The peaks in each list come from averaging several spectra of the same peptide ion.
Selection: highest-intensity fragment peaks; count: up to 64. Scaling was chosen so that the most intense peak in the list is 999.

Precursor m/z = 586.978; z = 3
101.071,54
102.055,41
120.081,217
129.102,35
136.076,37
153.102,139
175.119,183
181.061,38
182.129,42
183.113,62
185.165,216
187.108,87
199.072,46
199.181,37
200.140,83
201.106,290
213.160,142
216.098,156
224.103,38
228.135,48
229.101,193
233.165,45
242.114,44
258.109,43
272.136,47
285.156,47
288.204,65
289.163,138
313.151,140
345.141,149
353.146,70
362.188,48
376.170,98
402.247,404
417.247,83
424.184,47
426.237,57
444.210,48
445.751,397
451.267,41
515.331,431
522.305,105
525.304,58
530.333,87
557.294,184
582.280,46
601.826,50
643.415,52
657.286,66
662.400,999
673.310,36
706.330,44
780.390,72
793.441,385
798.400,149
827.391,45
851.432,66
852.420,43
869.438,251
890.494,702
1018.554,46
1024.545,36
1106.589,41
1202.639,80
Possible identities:
1. IVSQEPSGAPMFILNR	99%
Elemental formula: C78H127N21O23S | Theoretical neutral mass: 1757.9134 Da | Bonds covered: 11 of 15 | Protein match: Desmoglein-4 (DSG4, Q86SJ6) | Protein positions: 198-213 | Taxon: Homo sapiens
Interpreted peaks: 101.071 immonium Q; 102.055 immonium E; 120.081 immonium F; 175.119 y1; 185.165 a2; 187.108 internal-VS; 200.140 internal-LN-CO; 201.106 internal-PM-CO; 213.160 b2; 216.098 internal-SQ; 224.103 internal-PSG-H2O; 228.135 internal-LN; 229.101 internal-PM; 242.114 internal-PSG; 258.109 internal-QE; 272.136 y2-NH3; 289.163 y2; 313.151 internal-PSGA; 345.141 internal-SQE; 376.170 internal-PMF; 402.247 y3; 444.210 internal-VSQE; 445.751 y7^2+; 515.331 y4; 557.294 b5; 601.826 y11^2+; 662.400 y5; 780.390 b8-H2O; 793.441 y6; 798.400 b8; 851.432 b9-H2O; 869.438 b9; 890.494 y7; 1018.554 y9; 1202.639 y11

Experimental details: The sample is from Homo sapiens. The technique used to fragment the peptides was HCD.